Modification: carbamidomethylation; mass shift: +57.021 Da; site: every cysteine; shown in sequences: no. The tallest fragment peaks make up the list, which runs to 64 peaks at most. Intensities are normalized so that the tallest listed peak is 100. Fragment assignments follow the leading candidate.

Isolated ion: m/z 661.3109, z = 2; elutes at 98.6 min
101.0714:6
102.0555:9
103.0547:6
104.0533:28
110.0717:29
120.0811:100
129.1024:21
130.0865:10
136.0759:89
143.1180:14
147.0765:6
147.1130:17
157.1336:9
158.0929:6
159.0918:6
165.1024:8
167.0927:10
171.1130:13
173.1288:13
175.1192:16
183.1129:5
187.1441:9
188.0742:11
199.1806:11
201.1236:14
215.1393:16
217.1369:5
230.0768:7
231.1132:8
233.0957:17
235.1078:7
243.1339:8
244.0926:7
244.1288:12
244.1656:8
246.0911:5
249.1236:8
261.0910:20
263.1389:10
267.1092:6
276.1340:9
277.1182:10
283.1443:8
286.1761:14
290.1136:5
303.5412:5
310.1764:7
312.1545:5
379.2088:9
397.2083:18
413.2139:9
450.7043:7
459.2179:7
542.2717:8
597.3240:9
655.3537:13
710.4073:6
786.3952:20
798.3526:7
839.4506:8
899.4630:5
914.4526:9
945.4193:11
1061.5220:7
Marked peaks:
imm. Q	101.0714
imm. E	102.0555
imm. M	104.0533
imm. F	120.0811
imm. Y	136.0759
y1-NH3	158.0929
y1	175.1192
a2	233.0957
int EF-CO	249.1236
b2	261.0910
int FQ	276.1340
int EF	277.1182
y3	379.2088
y4	542.2717
y5	655.3537
y6	786.3952
y7	914.4526
y8	1061.5220
Sequences that fit:
  MEFQMLYGFR, 90%
Theoretical neutral mass: 1320.5995 Da
Precursor mass error: +5.9 ppm
Bond coverage: 7 of 9
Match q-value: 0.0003
Neutral mass: 1320.607 Da
Residues whose order the peaks leave open: M1-E2, G8-F9

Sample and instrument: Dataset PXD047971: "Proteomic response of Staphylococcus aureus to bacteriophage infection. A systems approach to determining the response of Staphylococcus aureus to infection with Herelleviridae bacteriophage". Taxonomy: Staphylococcus aureus. Cells were lysed with lysostaphin and deoxycholate, reduced with TCEP, alkylated with chloroacetamide, precipitated with chloroform-methanol, digested with trypsin and desalted on C18. Analysis was by nanoLC reversed-phase C18 on a Q Exactive HF-X with nano-ESI. Sample details: strain: SA191REV (sequence type 239); material: cells; medium: LB. The proteins had been digested by trypsin.